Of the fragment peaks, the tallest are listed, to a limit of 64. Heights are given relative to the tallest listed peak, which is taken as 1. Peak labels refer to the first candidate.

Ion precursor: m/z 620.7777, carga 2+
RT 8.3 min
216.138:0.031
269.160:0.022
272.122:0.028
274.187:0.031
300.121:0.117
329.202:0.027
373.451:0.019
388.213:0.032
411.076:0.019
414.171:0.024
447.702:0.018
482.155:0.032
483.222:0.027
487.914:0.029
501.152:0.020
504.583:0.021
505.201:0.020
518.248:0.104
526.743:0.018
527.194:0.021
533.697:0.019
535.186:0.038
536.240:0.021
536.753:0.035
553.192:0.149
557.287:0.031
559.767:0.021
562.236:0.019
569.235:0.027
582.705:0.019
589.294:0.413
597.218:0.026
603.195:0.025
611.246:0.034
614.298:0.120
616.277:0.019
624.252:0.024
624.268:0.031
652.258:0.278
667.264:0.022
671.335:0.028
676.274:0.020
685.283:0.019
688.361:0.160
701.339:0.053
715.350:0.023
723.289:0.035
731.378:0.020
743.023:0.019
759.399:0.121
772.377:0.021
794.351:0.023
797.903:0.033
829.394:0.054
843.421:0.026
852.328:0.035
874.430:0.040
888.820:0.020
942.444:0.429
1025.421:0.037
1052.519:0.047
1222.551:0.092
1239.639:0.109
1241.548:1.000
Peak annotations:
  589.294 y5
  652.258 b6
  688.361 y6
  553.192 b5
  759.399 y7
  874.430 y8
  535.186 b5-H2O
  1025.421 y9
  723.289 b7
  482.155 b4
  624.268 a6
  274.187 y2
  671.335 y6-NH3
Possible sequences: {"SKC(+47.98)DAVAEDVR": "very likely, 90%"}
Modifications: trioxidation on C3
Elemental formula: C47H81N15O22S
Monoisotopic mass: 1239.5401 Da
Mass error: +0.6 ppm
Explained intensity: 31%
Bonds covered: 7 of 10
From protein: Saccharopine dehydrogenase (Amuc_0148, B2ULU8)
Position in protein: 38-48
Organism: Akkermansia muciniphila
Order taken from the database: S1-K2, E8-D9, V10-R11

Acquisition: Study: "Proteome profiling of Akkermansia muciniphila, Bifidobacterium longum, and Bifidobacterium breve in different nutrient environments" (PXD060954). The sample was obtained from Akkermansia muciniphila ATCC BAA-835. Sample details: strain: ATCC BAA-835; treatment: monoculture; medium: BHI base medium; material: cell pellet; time: 24 h. Enzyme: trypsin. MS/MS acquired on timsTOF Pro.